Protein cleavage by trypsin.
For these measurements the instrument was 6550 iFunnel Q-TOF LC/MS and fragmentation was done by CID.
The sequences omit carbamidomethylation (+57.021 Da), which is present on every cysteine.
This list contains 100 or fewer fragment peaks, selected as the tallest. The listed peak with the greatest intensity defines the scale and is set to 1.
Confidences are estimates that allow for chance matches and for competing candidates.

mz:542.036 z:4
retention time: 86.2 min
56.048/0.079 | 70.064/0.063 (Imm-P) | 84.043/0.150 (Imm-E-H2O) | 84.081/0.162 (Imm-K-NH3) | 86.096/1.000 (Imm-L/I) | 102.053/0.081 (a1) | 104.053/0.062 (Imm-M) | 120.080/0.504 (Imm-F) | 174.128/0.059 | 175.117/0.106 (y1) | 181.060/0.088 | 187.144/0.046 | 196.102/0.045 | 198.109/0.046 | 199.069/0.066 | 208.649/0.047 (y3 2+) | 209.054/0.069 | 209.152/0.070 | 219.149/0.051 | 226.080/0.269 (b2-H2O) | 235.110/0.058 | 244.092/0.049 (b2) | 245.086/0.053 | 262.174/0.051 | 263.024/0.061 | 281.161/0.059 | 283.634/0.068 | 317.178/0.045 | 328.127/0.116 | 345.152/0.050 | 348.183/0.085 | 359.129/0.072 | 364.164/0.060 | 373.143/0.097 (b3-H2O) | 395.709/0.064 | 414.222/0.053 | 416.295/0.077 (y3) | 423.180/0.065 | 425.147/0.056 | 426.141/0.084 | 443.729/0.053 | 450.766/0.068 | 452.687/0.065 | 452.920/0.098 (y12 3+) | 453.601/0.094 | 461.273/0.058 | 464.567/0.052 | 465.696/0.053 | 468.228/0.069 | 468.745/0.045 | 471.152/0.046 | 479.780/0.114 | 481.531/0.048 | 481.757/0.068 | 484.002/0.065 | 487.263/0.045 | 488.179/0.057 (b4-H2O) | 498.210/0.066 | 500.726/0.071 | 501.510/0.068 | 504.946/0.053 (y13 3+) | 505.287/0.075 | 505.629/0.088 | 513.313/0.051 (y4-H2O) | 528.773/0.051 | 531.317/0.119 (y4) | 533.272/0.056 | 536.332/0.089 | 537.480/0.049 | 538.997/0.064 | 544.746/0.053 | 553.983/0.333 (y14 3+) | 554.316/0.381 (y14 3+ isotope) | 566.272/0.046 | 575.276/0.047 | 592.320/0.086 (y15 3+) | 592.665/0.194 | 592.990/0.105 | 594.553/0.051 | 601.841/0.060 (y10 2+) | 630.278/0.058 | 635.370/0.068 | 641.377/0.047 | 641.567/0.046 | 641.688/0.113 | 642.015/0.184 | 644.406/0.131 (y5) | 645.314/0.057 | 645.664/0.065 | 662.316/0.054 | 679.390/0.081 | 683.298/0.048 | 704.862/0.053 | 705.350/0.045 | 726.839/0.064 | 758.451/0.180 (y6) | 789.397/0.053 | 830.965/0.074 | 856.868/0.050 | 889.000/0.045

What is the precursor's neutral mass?
2164.115 Da, from (m/z − 1.00728) × 4.

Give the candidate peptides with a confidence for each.
ENFDFRPGM[Oxidation]IAINLDLKR 98%

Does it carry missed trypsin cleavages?
No cut occurred after K17, so the count is 1.

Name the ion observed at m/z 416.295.
You are looking at y3 at m/z 416.295, which corresponds to the last 3 residues (LKR), charge 1+.

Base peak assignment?
Ion Imm-L/I is the peak at m/z 86.096: the immonium ion of leucine or isoleucine.